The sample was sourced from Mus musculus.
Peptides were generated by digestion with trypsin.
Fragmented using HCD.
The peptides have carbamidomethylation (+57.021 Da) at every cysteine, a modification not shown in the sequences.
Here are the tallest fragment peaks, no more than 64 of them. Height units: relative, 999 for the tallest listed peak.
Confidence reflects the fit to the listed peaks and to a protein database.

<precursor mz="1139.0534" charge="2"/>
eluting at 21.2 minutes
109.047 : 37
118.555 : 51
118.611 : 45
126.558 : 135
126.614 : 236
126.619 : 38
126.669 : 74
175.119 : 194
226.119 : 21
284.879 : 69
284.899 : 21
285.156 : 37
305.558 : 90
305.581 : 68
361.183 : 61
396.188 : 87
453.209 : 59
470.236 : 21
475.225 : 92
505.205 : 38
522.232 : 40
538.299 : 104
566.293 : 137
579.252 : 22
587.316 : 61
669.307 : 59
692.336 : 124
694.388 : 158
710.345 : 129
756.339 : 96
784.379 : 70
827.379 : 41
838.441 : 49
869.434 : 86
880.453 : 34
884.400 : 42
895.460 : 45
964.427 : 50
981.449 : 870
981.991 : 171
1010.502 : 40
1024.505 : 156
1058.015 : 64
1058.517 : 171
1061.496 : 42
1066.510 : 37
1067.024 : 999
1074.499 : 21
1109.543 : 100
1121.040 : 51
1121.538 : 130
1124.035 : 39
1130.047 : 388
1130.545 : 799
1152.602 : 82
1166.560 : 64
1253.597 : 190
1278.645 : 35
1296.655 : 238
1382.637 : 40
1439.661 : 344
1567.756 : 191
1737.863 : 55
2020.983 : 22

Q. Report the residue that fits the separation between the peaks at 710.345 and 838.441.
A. The difference is 128.096, which corresponds to lysine (K), residue mass 128.095.

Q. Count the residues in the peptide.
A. Length: 24 residues.

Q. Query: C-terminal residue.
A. The residue is arginine (R).

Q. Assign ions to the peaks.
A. 175.12 (y1); 361.18 (y3); 475.23 (y4); 669.31 (y6); 756.34 (y7); 827.38 (y8); 884.40 (y9); 981.45 (y10); 1109.54 (y11); 1166.56 (y12); 1253.60 (y13); 1382.64 (y14); 1439.66 (y15); 1567.76 (y16); 784.38 (y16++); 1737.86 (y18); 869.43 (y18++); 981.99 (y20++); 1010.50 (y21++); 1067.02 (y22++); 710.35 (b8); 838.44 (b9); 895.46 (b10); 1024.51 (b11); 1296.66 (b14); 964.43 (y10-NH3); 1058.02 (y22-H2O++); 1058.52 (y22-NH3++); 522.23 (b6-H2O); 579.25 (b7-H2O); 692.34 (b8-H2O); 1278.65 (b14-H2O); 1130.05 (precursor-H2O++); 1130.55 (precursor-NH3++); 226.12 (PQ internal); 396.19 (P(+15.99)GPQ internal); 453.21 (P(+15.99)GPQG internal); 566.29 (P(+15.99)GPQGI internal)

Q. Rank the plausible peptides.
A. {"GSP(+15.99)GPQGIKGESGKPGASGHNGER": 0.90}

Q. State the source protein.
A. Collagen alpha-1(III) chain (Col3a1, P08121), residues 968 to 991.

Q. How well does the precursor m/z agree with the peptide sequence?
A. By calculation the m/z is 1139.0520, which means an error of +1.3 ppm.

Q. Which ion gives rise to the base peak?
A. m/z: 1067.024 | Ion: y22++ | Description: the last 22 residues (PGPQGIKGESGKPGASGHNGER), charge 2+